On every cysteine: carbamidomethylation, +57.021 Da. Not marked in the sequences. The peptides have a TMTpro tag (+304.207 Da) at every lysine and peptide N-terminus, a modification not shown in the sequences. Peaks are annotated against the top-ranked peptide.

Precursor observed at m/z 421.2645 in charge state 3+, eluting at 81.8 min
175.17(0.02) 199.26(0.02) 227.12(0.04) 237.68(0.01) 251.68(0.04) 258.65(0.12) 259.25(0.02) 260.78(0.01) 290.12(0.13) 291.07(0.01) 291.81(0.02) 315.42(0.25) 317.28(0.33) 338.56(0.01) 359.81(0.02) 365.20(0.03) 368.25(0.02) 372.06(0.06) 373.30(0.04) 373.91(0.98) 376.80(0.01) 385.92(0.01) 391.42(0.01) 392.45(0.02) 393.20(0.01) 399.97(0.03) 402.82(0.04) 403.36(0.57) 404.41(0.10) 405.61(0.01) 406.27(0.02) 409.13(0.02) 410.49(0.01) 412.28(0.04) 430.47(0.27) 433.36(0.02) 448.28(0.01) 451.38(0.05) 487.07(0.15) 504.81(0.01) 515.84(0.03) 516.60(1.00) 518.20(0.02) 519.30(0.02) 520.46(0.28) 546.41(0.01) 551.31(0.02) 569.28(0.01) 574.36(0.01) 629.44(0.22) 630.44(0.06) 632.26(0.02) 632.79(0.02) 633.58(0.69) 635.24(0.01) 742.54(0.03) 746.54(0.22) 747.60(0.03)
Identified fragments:
y2: 290.12
y3: 403.36
y4: 516.60
y4++: 258.65
y5: 629.44
y5++: 315.42
y6: 742.54
y6++: 372.06
b2: 520.46
b3: 633.58
b3++: 317.28
b4: 746.54
b4++: 373.91
b5++: 430.47
b6++: 487.07
y3 isotope: 404.41
y5 isotope: 630.44
b4 isotope: 747.60
Proposed sequence: SQLLILDR (0.95); else SQLLIIDR (0.05)
I/L variants: identical fragment masses.
Modified residues: only the fixed ones; Chemical formula: C50[13C]7H101N13[15N]2O16; Theoretical neutral mass: 1260.7726 Da; Matched intensity: 87%; Bond coverage: 5 of 7; Neutral mass: 1260.772 Da; Order not shown by the fragments: S1-Q2, D7-R8

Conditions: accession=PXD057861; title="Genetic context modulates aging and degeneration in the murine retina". Origin (species): Mus musculus. Recorded for this sample: material: retina; mixed conditions: nine mouse strains at 4, 12 and 18 months, both sexes, plus pooled carrier channel. The sample was digested using trypsin. MS2 spectra: CID, acquired on Orbitrap Eclipse. Expect fragment mass errors of up to 0.5 m/z.